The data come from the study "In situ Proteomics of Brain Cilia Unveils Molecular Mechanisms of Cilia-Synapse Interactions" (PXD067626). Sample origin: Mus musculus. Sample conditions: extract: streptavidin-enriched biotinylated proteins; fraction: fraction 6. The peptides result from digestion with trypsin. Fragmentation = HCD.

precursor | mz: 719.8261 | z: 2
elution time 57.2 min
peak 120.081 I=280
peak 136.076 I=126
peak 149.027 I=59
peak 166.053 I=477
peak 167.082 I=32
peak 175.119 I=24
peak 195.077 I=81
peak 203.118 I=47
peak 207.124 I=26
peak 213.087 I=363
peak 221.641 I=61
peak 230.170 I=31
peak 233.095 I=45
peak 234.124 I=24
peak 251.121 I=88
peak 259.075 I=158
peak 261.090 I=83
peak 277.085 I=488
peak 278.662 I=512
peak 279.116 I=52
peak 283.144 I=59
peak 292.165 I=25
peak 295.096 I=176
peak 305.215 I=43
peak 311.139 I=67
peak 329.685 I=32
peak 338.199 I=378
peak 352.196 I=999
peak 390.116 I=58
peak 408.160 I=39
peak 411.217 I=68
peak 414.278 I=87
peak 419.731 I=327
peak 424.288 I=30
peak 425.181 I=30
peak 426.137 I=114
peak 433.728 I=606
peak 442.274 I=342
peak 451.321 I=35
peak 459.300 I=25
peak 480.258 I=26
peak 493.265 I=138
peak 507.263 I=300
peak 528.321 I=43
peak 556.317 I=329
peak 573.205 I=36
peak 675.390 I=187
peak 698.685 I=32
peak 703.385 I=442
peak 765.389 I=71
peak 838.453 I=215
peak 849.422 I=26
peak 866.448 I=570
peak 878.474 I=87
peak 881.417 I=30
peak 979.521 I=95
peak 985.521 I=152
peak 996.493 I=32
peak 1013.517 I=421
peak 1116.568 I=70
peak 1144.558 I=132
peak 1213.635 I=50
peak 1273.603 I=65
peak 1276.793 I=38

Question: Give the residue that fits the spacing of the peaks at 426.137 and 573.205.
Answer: The gap equals 147.068 and corresponds to phenylalanine (F), which has a residue mass of 147.068.

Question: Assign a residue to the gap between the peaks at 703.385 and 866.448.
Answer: The separation is 163.063, consistent with tyrosine (Y) at residue mass 163.063.

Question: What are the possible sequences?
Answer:
#1 (tmtpro)-HNFYFMEM(ox) | confident, 99%

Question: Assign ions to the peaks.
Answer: y1 = 166.053, y2 = 295.096, y3 = 426.137, y4 = 573.205, b1 = 442.274, b2 = 556.317, b3 = 703.385, b4 = 866.448, b4^2 = 433.728, b5 = 1013.517, b5^2 = 507.263, b6 = 1144.558, b7 = 1273.603, y2-H2O = 277.085, b4-NH3 = 849.422, b5-NH3 = 996.493, a1 = 414.278, a2 = 528.321, a3 = 675.390, a4 = 838.453, a5 = 985.521, a6 = 1116.568, int ME-CO = 233.095, int FM-CO = 251.121, int ME = 261.090, int FM = 279.116, int FY-CO = 283.144, int FY = 311.139, int FME = 408.160, int NFY = 425.181, F immonium = 120.081, Y immonium = 136.076, tag ion = 305.215

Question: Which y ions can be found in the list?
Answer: y1, y2, y3 and y4.